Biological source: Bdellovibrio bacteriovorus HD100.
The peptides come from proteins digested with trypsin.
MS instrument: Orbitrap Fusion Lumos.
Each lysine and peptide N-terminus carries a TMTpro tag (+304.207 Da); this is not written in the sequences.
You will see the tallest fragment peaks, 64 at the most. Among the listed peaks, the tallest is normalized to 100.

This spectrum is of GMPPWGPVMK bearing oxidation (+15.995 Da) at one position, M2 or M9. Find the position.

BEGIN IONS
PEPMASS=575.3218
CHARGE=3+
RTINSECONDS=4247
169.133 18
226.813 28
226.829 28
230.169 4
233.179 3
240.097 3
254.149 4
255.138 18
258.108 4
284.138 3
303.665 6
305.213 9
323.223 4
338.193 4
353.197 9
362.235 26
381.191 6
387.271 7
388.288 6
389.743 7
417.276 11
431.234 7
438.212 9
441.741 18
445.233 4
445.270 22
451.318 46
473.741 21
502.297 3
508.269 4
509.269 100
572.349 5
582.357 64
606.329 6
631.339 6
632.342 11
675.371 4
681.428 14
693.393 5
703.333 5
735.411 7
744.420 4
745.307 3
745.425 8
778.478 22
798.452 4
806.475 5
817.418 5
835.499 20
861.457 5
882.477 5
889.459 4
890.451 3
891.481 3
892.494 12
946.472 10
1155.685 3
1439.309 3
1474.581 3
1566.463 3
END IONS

For b2 at 509.269, y2 at 582.357 and y4 at 778.478, M2 gives a match and placement on M9 gives none. So it is M2: GM[Oxidation]PPWGPVMK.

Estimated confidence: 99%
Annotation: 509.27 = b2, 582.36 = y2, 451.32 = y1, 362.24 = b1, 778.48 = y4, 445.27 = b2-CH4SO, 835.50 = y5, 681.43 = y3, 946.47 = b6, 305.21 = intact tag, 438.21 = PPWG internal, 389.74 = y4++, 381.19 = PPW internal, 882.48 = b6-CH4SO, 861.46 = a5, 889.46 = b5, 254.15 = GPV internal, 284.14 = PW internal